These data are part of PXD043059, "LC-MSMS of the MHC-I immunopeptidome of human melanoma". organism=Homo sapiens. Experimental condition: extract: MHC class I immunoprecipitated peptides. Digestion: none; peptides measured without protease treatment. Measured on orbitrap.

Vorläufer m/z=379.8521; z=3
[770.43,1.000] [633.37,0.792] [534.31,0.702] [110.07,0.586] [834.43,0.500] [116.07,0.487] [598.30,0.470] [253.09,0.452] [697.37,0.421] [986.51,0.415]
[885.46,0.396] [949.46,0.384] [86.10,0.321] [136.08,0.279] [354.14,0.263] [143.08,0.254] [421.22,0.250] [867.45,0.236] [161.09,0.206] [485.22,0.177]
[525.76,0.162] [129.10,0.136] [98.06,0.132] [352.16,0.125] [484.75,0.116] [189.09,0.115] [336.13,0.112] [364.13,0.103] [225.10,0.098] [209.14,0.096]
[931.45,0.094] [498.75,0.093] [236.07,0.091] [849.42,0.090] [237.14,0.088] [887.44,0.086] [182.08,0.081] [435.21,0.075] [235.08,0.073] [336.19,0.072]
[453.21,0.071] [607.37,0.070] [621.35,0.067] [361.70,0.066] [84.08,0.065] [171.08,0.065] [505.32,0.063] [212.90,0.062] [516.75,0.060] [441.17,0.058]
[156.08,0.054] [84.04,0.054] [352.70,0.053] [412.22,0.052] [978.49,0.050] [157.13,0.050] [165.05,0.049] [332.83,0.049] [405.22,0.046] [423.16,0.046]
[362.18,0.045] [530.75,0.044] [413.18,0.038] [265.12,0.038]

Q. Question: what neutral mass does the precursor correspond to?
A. The value is 1136.534 Da, the product of (m/z − 1.00728) and 3.

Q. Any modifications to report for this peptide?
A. Yes, the peptide bears oxidation on M8.

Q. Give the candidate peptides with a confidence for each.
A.
* STDHVIRM[+15.9949]Y | 99%

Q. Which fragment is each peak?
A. y1 (182.08); y3 (485.22); y4 (598.30); y5 (697.37); y6 (834.43); y7 (949.46); y8^2 (525.76); b2 (189.09); b4 (441.17); b7^2 (405.22); y2-CH4SO (265.12); y3-CH4SO (421.22); y4-CH4SO (534.31); y5-CH4SO (633.37); y6-CH4SO (770.43); y7-CH4SO (885.46); y7-H2O (931.45); y8-CH4SO (986.51); y8-H2O^2 (516.75); b2-H2O (171.08); b4-H2O (423.16); a2 (161.09); a4 (413.18); internal-TDH-H2O (336.13); internal-DHV (352.16); internal-TDH (354.14); internal-TDHV (453.21); imm L/I (86.10); imm H (110.07); imm Y (136.08)

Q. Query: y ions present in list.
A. y1, y3, y4, y5, y6, y7 and y8.

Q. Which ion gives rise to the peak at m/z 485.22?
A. At m/z 485.22 the ion is y3, which denotes the last 3 residues (RMY), charge 1+.

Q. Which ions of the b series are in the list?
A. b2, b4 and b7.

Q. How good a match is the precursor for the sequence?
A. A theoretical m/z of 379.8501 puts the error at +5.3 ppm.